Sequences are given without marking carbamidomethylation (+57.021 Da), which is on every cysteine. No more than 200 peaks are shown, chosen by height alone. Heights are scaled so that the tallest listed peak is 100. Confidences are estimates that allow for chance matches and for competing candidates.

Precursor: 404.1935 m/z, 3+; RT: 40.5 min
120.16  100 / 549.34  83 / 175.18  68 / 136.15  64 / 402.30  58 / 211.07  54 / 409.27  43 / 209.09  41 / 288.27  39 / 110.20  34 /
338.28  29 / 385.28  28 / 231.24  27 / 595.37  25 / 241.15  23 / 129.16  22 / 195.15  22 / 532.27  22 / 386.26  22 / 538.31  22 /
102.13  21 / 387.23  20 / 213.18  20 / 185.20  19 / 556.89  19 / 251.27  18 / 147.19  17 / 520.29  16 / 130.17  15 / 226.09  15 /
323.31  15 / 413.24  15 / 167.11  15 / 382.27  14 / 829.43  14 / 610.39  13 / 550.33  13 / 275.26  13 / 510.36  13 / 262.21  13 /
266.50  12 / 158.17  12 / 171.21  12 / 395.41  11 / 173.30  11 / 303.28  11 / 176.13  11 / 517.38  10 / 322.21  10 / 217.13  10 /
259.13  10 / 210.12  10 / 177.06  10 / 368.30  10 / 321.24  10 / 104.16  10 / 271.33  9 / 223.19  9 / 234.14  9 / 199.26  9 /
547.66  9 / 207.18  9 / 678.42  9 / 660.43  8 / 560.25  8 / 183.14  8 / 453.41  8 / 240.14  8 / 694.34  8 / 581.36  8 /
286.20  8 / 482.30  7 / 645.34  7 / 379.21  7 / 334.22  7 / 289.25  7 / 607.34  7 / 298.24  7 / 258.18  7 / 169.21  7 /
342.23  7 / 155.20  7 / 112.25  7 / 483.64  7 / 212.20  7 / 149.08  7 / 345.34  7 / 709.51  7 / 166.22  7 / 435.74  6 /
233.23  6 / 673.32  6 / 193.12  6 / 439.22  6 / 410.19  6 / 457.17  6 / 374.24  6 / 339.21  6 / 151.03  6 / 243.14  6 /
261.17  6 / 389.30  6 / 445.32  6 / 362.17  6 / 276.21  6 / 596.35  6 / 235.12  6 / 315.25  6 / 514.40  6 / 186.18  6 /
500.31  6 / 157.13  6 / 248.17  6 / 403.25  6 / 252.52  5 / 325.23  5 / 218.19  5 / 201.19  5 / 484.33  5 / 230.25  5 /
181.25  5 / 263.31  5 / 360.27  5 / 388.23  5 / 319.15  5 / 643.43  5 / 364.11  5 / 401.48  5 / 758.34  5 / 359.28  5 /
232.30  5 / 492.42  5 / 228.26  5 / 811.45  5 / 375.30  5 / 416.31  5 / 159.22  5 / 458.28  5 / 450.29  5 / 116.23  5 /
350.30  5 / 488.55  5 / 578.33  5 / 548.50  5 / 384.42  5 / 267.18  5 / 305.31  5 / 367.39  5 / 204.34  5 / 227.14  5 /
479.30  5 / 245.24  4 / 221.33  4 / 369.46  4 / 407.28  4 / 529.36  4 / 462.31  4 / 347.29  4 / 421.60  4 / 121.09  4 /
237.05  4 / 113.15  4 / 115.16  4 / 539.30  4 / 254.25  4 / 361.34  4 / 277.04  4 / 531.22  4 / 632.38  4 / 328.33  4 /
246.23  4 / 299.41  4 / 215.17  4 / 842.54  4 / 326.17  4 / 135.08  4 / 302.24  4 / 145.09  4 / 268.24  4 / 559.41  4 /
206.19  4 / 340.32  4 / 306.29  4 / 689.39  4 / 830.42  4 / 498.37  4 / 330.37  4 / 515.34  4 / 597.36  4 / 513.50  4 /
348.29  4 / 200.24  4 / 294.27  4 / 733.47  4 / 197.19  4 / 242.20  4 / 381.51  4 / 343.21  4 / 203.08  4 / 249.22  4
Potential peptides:
* MLHAGYEAYR	99%
Theoretical neutral mass: 1209.5601 Da; Mass error: -1.2 ppm; Matched intensity: 18%; Bond coverage: 6 of 9; Residues whose order the peaks leave open: M1-H3, A4-G5
What each peak is: immonium M 104.16, immonium H 110.20, immonium Y 136.15, y1-NH3 158.17, y1 175.18, a2 217.13, y2-NH3 321.24, y2 338.28, b3 382.27, y3 409.27, y3 isotope 410.19, b5 510.36, y4-H2O 520.29, y4 538.31, y4 isotope 539.30, b6 673.32, y7 829.43, y7 isotope 830.42

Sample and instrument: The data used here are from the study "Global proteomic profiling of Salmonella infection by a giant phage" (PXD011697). Organism(s): Salmonella phage SPN3US. The study asks whether mass spectrometry can characterise the proteome of the giant Salmonella phage SPN3US during liquid infection of Salmonella Typhimurium. Cultures were infected with phage or mock-infected with buffer and sampled at several time points after infection. Whole-cell proteins were separated by SDS-PAGE and each lane was cut into slices for LC-MS/MS. Sample conditions: material: cells; medium: M9CA medium with glucose. Digestion enzyme: trypsin. Acquisition instrument: Orbitrap Fusion Lumos. Fragment masses are of low resolution, good to about 0.5 m/z.